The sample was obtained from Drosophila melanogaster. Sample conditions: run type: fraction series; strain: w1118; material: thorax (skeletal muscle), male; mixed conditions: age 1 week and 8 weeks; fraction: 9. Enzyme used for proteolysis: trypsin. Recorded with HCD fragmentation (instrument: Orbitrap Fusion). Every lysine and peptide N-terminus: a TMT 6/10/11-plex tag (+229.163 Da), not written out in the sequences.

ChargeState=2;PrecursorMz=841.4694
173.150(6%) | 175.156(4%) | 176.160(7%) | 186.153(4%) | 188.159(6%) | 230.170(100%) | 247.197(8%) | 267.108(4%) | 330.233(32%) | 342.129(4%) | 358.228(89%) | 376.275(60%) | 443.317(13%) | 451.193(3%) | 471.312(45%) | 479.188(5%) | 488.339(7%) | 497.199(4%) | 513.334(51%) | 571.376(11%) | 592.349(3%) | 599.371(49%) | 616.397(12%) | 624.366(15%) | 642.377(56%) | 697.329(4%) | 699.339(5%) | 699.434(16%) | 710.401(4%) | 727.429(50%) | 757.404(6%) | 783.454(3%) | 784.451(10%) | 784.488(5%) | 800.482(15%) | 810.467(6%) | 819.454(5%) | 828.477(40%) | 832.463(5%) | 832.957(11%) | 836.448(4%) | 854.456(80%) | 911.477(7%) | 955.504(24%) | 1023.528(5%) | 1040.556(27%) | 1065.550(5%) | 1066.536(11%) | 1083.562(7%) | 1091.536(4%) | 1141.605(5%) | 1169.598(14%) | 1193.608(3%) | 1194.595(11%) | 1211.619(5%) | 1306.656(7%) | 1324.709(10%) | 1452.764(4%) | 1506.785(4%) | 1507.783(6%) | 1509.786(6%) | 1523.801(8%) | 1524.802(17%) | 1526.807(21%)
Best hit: QLQQTPDEHK [99%]
Error: +2.5 ppm
Matched intensity: 84%
Cleavages seen: 9 of 9
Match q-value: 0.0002
Neutral mass: 1680.924 Da
Residues the ladder does not order: none
Annotation:
- tag ion, 230.17
- EH internal, 267.11
- a1, 330.23
- PDE internal, 342.13
- b1, 358.23
- y1, 376.28
- a2, 443.32
- b2, 471.31
- PDEH internal, 479.19
- y2, 513.33
- a3, 571.38
- b3, 599.37
- y3-H2O, 624.37
- y3, 642.38
- a4, 699.43
- b4-NH3, 710.40
- b4, 727.43
- y4, 757.40
- a5, 800.48
- b5-H2O, 810.47
- b5, 828.48
- prec-H2O(2+), 832.46
- prec-NH3(2+), 832.96
- y5-H2O, 836.45
- y5, 854.46
- y6, 955.50
- b7-NH3, 1023.53
- b7, 1040.56
- y7-H2O, 1065.55
- y7-NH3, 1066.54
- y7, 1083.56
- a8, 1141.61
- b8, 1169.60
- y8-H2O, 1193.61
- y8-NH3, 1194.60
- y8, 1211.62
- b9, 1306.66
- y9, 1324.71